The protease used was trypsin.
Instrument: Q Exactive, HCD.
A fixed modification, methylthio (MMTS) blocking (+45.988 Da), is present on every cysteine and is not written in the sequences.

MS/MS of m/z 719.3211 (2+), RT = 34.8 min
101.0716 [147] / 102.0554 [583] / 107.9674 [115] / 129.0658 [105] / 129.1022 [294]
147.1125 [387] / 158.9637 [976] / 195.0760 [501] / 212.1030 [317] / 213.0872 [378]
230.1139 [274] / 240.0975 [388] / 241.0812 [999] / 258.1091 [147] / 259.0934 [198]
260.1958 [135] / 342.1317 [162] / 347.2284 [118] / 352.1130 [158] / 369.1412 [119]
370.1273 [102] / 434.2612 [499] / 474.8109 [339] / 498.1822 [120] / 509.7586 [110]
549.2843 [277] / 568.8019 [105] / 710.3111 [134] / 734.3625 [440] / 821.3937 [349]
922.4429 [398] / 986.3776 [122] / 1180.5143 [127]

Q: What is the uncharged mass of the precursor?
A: 1436.628 Da, found by subtracting 1.00728 from the m/z and multiplying the difference by 2.

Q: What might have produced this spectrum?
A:
  QEEETSGQDSSLK - 0.99

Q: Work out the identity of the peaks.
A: b2-17 241.0812; imm. E 102.0554; y4 434.2612; y7 734.3625; y9 922.4429; b2-18 240.0975; y1 147.1125; y8 821.3937; y1-18 129.1022; y5 549.2843; a2 230.1139; int EE 259.0934; b2 258.1091; a1 101.0716; y2 260.1958; parent-18(2+) 710.3111; y11 1180.5143; b9-18 986.3776; b4-18 498.1822; b3-18 369.1412; y3 347.2284; b3-17 370.1273

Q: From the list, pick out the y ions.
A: y1, y2, y3, y4, y5, y7, y8, y9 and y11.